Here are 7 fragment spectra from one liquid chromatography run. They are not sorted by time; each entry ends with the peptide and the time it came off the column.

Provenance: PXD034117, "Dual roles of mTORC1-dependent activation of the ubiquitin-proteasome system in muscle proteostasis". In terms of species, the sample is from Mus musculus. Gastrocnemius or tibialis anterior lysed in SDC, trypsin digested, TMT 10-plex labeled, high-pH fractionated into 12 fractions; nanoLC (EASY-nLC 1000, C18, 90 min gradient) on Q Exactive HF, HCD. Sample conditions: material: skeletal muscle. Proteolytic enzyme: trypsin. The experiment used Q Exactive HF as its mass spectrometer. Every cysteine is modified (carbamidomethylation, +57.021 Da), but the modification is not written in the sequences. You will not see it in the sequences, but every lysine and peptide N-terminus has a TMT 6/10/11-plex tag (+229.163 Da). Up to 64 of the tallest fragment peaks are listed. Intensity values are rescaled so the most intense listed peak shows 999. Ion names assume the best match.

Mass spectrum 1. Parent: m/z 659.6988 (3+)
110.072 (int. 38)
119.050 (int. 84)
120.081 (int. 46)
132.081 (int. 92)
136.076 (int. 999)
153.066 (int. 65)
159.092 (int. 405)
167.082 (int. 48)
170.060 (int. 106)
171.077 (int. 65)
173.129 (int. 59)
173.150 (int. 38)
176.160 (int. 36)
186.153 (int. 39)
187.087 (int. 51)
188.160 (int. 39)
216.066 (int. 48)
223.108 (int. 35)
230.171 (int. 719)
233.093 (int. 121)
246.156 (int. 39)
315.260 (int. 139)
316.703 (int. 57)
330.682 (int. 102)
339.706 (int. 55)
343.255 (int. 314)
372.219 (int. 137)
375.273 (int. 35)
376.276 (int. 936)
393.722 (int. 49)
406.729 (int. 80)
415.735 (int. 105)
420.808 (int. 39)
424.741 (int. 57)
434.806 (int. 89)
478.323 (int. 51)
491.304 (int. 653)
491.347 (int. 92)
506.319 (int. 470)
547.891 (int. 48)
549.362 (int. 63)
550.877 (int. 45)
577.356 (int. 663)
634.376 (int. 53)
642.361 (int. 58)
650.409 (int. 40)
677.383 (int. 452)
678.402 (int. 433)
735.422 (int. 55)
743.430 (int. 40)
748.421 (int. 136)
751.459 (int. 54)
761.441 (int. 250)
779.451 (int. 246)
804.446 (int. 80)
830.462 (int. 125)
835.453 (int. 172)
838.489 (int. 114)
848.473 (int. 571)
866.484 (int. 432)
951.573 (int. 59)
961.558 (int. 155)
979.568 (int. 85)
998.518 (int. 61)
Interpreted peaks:
* 136.076 = immonium Y
* 159.092 = immonium W
* 230.171 = whole tag
* 246.156 = y2++
* 315.260 = a1+
* 330.682 = y3-NH3++
* 343.255 = b1+
* 376.276 = y1+
* 478.323 = a2+
* 491.304 = y2+
* 506.319 = b2+
* 549.362 = a3+
* 577.356 = b3+
* 650.409 = a4+
* 677.383 = y3+
* 678.402 = b4+
* 748.421 = y4+
* 751.459 = a5+
* 761.441 = b5-H2O+
* 779.451 = b5+
* 835.453 = y5+
* 838.489 = a6+
* 848.473 = b6-H2O+
* 866.484 = b6+
* 951.573 = a7+
* 961.558 = b7-H2O+
* 979.568 = b7+
* 998.518 = y6+
First choice: LYATTSLYSAWDK - 0.99
RT: 71.9 min

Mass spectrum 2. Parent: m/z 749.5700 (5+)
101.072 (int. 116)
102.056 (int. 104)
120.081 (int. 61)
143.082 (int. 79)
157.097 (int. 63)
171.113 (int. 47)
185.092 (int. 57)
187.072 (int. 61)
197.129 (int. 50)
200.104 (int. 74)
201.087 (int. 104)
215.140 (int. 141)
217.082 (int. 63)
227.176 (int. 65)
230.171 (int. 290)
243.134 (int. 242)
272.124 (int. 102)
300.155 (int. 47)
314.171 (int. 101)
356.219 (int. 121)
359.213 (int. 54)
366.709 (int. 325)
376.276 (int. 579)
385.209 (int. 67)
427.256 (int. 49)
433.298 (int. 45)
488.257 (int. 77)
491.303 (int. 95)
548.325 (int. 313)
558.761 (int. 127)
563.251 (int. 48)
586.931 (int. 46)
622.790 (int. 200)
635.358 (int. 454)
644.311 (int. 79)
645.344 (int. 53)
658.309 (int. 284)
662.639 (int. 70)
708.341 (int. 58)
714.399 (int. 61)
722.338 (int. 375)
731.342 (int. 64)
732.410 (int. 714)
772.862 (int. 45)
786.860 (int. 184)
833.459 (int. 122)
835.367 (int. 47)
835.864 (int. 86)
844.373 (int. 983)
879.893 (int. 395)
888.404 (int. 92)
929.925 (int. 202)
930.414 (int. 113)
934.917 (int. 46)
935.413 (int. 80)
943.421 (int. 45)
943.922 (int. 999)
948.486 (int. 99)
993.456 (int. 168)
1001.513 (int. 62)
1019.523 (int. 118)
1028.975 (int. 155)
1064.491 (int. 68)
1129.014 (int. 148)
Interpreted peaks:
* 101.072 = immonium Q
* 102.056 = immonium E
* 143.082 = int. AA
* 157.097 = int. PS-CO
* 171.113 = int. VA
* 185.092 = int. PS
* 187.072 = int. EG
* 200.104 = int. QA
* 201.087 = int. AE
* 215.140 = int. EI-CO
* 217.082 = int. DT
* 227.176 = int. IL
* 230.171 = whole tag
* 243.134 = int. EI
* 272.124 = int. AAE
* 300.155 = int. IAD
* 314.171 = int. AEI
* 356.219 = int. EIL
* 359.213 = b1+
* 366.709 = y5++
* 376.276 = y1+
* 385.209 = int. AAEI
* 427.256 = int. AEIL
* 488.257 = b2+
* 491.303 = y2+
* 548.325 = y3+
* 558.761 = b8++
* 622.790 = b9++
* 635.358 = y4+
* 658.309 = b10++
* 714.399 = y5-H2O+
* 722.338 = b11++
* 731.342 = b5+
* 732.410 = y5+
* 786.860 = b12++
* 833.459 = y6+
* 835.367 = b13-H2O++
* 835.864 = b13-NH3++
* 844.373 = b13++
* 879.893 = b14++
* 934.917 = b15-H2O++
* 935.413 = b15-NH3++
* 943.922 = b15++
* 948.486 = y7+
* 993.456 = b16++
* 1001.513 = y8-H2O+
* 1019.523 = y8+
* 1028.975 = b17++
* 1064.491 = b18++
* 1129.014 = b19++
First choice: EEGGENRDQAQEDAQVAAEILEIADTPSGDK - 0.90
RT: 84.4 min

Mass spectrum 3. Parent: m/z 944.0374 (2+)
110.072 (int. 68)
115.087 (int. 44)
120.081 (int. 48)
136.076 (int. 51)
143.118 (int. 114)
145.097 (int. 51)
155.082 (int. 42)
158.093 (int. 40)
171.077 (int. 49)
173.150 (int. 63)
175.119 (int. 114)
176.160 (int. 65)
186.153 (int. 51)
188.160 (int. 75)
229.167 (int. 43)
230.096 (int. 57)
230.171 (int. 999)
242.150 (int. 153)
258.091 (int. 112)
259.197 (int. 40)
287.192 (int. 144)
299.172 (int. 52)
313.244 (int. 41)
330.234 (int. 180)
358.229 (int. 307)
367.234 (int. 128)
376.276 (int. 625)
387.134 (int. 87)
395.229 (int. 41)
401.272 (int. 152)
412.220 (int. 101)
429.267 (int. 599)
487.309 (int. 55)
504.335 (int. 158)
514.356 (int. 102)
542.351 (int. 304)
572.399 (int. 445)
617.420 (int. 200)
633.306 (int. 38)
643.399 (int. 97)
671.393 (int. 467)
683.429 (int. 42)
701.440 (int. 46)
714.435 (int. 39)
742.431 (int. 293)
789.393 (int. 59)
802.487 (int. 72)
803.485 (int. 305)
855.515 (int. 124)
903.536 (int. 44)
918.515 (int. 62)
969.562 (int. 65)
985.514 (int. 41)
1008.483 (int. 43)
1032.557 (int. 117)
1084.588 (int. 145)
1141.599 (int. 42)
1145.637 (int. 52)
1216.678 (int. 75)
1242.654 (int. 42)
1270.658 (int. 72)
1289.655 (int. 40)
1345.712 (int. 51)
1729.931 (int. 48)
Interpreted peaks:
* 230.171 = whole tag
* 242.150 = int. LQ
* 259.197 = a1+
* 287.192 = b1+
* 299.172 = int. ALN
* 330.234 = a2+
* 358.229 = b2+
* 376.276 = y1+
* 401.272 = a3+
* 429.267 = b3+
* 487.309 = y2-NH3+
* 504.335 = y2+
* 514.356 = a4+
* 542.351 = b4+
* 617.420 = y3+
* 643.399 = a5+
* 671.393 = b5+
* 714.435 = a6+
* 742.431 = b6+
* 803.485 = y5+
* 855.515 = b7+
* 918.515 = y6+
* 969.562 = b8+
* 1032.557 = y7+
* 1084.588 = b9+
* 1141.599 = b10+
* 1145.637 = y8+
* 1216.678 = y9+
* 1242.654 = a11+
* 1270.658 = b11+
* 1345.712 = y10+
First choice: GAAIEALNDGELQK - 0.99
RT: 59.5 min

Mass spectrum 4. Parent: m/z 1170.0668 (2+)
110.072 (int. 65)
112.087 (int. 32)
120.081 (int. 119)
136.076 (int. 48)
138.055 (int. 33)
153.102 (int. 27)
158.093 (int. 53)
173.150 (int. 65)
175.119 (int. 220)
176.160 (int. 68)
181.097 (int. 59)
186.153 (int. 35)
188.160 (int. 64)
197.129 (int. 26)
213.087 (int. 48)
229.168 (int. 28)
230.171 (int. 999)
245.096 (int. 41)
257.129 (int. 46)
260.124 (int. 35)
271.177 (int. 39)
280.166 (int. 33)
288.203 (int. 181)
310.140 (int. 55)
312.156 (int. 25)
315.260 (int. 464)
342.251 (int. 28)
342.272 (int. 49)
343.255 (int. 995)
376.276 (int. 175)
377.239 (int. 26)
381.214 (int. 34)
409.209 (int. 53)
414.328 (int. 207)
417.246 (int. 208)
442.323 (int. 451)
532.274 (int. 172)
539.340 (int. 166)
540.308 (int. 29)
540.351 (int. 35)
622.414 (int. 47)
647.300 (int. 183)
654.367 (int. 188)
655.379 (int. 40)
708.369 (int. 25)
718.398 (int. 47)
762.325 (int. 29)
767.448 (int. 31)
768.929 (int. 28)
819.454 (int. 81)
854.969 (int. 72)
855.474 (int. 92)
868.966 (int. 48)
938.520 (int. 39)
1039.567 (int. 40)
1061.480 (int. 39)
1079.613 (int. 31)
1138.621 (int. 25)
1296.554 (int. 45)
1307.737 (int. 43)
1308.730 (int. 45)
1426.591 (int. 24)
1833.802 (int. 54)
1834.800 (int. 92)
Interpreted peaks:
* 112.087 = immonium R-NH3
* 120.081 = immonium F
* 158.093 = y1-NH3+
* 175.119 = y1+
* 197.129 = int. VP
* 230.171 = whole tag
* 245.096 = int. PM[+15.9949]
* 271.177 = y2-NH3+
* 288.203 = y2+
* 315.260 = a1+
* 343.255 = b1+
* 414.328 = a2+
* 417.246 = y3+
* 442.323 = b2+
* 532.274 = y4+
* 622.414 = b4-CH4SO+
* 647.300 = y5+
* 762.325 = y6+
* 1296.554 = y10+
* 1833.802 = y15-CH4SO+
* 1834.800 = y15-CH4SO+ isotope
First choice: LVPM[+15.9949]VEEFCNLDDDELR - 0.99
RT: 78.5 min

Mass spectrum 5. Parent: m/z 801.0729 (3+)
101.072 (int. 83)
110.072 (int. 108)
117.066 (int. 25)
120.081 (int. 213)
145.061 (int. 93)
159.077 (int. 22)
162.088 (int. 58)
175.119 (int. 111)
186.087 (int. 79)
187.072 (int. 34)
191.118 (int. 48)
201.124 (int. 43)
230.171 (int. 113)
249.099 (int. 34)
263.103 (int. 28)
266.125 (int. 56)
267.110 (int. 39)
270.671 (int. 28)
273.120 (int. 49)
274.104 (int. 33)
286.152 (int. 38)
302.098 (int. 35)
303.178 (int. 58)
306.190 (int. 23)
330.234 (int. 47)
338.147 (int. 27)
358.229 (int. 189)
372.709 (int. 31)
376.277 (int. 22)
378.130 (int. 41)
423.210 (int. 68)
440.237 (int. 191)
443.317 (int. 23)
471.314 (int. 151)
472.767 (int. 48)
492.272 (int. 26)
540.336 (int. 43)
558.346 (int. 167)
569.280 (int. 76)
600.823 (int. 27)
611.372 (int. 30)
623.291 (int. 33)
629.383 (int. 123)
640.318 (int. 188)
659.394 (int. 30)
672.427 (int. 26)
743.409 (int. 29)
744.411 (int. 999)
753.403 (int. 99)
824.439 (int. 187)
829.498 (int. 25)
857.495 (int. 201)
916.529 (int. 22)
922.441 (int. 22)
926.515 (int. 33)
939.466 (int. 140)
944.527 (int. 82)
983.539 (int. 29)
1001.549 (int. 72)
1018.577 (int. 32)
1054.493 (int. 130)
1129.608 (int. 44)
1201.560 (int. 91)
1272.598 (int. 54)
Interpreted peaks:
* 101.072 = immonium Q
* 110.072 = immonium H
* 117.066 = int. SG-CO
* 120.081 = immonium F
* 145.061 = int. SG
* 159.077 = int. SA
* 175.119 = y1+
* 186.087 = int. GQ
* 187.072 = int. AD
* 201.124 = int. LS
* 230.171 = whole tag
* 249.099 = int. EH-H2O
* 263.103 = int. FD
* 266.125 = int. HQ
* 267.110 = int. EH
* 273.120 = int. SGQ
* 274.104 = int. SAD
* 286.152 = y2-NH3+
* 302.098 = int. DDA
* 303.178 = y2+
* 330.234 = a1+
* 338.147 = int. AEH
* 358.229 = b1+
* 378.130 = int. FDD
* 423.210 = y3-NH3+
* 440.237 = y3+
* 443.317 = a2+
* 471.314 = b2+
* 540.336 = b3-H2O+
* 558.346 = b3+
* 569.280 = y4+
* 611.372 = b4-H2O+
* 623.291 = y5-NH3+
* 629.383 = b4+
* 640.318 = y5+
* 744.411 = b5+
* 753.403 = y6+
* 824.439 = y7+
* 829.498 = a6+
* 857.495 = b6+
* 916.529 = a7+
* 922.441 = y17++
* 926.515 = b7-H2O+
* 939.466 = y8+
* 944.527 = b7+
* 983.539 = b8-H2O+
* 1001.549 = b8+
* 1054.493 = y9+
* 1129.608 = b9+
* 1201.560 = y10+
* 1272.598 = y11+
First choice: QLSADLSGQAFDDALAEHQR - 0.99
RT: 59.1 min

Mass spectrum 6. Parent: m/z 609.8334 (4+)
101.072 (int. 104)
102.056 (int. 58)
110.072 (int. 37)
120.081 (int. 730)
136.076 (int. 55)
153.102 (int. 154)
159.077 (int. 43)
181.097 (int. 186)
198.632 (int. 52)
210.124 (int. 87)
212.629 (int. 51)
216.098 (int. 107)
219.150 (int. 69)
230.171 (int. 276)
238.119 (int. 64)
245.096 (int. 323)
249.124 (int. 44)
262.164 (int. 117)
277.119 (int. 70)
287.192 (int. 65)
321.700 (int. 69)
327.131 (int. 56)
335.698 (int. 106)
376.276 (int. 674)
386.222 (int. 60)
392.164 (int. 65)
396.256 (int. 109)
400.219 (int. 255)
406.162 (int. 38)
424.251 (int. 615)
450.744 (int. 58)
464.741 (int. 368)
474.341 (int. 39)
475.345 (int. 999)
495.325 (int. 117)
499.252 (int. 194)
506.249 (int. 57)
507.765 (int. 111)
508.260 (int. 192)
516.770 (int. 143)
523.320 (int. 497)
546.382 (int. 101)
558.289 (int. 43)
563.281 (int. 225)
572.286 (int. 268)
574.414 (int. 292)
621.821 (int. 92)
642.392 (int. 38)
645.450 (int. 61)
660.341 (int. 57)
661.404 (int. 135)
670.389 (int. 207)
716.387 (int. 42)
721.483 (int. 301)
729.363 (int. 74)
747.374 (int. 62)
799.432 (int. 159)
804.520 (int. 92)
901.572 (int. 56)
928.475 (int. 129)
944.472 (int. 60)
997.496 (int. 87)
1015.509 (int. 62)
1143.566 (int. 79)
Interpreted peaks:
* 101.072 = immonium Q
* 102.056 = immonium E
* 110.072 = immonium H
* 120.081 = immonium F
* 159.077 = int. GT
* 212.629 = b2++
* 216.098 = int. SQ
* 230.171 = whole tag
* 245.096 = int. PM[+15.9949]
* 249.124 = int. FE-CO
* 262.164 = b3++
* 277.119 = int. FE
* 287.192 = b1+
* 335.698 = b4++
* 376.276 = y1+
* 392.164 = int. PM[+15.9949]F
* 396.256 = a2+
* 400.219 = b5++
* 406.162 = int. FEE
* 424.251 = b2+
* 464.741 = b6++
* 475.345 = y2+
* 495.325 = a3+
* 499.252 = b7-H2O++
* 508.260 = b7++
* 523.320 = b3+
* 563.281 = b8-H2O++
* 572.286 = b8++
* 574.414 = y3+
* 621.821 = b9++
* 642.392 = a4+
* 670.389 = b4+
* 721.483 = y4+
* 799.432 = b5+
* 804.520 = y5-CH4SO+
* 901.572 = y6-CH4SO+
* 928.475 = b6+
* 997.496 = b7-H2O+
* 1015.509 = b7+
* 1143.566 = b8+
First choice: GHVFEESQVAGTPM[+15.9949]FVVK - 0.99
RT: 60.5 min

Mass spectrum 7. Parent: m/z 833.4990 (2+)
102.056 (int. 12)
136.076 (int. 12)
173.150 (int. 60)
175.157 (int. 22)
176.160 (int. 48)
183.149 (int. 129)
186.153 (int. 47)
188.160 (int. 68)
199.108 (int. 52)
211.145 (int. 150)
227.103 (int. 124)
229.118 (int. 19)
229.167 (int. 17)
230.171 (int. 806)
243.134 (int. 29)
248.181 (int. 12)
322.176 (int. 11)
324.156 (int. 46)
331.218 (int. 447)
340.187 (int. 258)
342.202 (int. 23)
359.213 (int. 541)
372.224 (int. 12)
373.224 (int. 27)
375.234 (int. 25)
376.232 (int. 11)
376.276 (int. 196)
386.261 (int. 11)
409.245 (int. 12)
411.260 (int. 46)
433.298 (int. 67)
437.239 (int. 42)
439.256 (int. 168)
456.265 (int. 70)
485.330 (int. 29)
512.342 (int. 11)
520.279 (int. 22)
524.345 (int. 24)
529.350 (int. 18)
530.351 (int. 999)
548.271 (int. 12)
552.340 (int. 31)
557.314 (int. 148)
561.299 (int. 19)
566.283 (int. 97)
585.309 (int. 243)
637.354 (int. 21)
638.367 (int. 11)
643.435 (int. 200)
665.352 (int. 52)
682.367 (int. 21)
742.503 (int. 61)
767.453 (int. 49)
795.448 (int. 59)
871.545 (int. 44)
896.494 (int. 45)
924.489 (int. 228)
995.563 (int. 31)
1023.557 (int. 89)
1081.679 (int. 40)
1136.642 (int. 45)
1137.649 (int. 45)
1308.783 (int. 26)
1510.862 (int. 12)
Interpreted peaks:
* 102.056 = immonium E
* 183.149 = int. PL-CO
* 199.108 = int. PE-CO
* 211.145 = int. PL
* 227.103 = int. PE
* 229.118 = int. EV
* 230.171 = whole tag
* 243.134 = int. LE
* 322.176 = int. EPL-H2O
* 324.156 = int. PEP
* 331.218 = a1+
* 340.187 = int. EPL
* 342.202 = int. LEV
* 359.213 = b1+
* 376.276 = y1+
* 433.298 = y2+
* 437.239 = int. PEPL
* 439.256 = int. PLEV
* 456.265 = b2+
* 512.342 = y3-H2O+
* 530.351 = y3+
* 552.340 = int. PLEVL
* 557.314 = a3+
* 566.283 = int. PEPLE
* 585.309 = b3+
* 643.435 = y4+
* 665.352 = int. PEPLEV
* 682.367 = b4+
* 742.503 = y5+
* 767.453 = a5+
* 795.448 = b5+
* 871.545 = y6+
* 896.494 = a6+
* 924.489 = b6+
* 995.563 = a7+
* 1023.557 = b7+
* 1081.679 = y8+
* 1136.642 = b8+
* 1137.649 = b8+ isotope
First choice: EPEPLEVLPGK - 0.99
RT: 63.2 min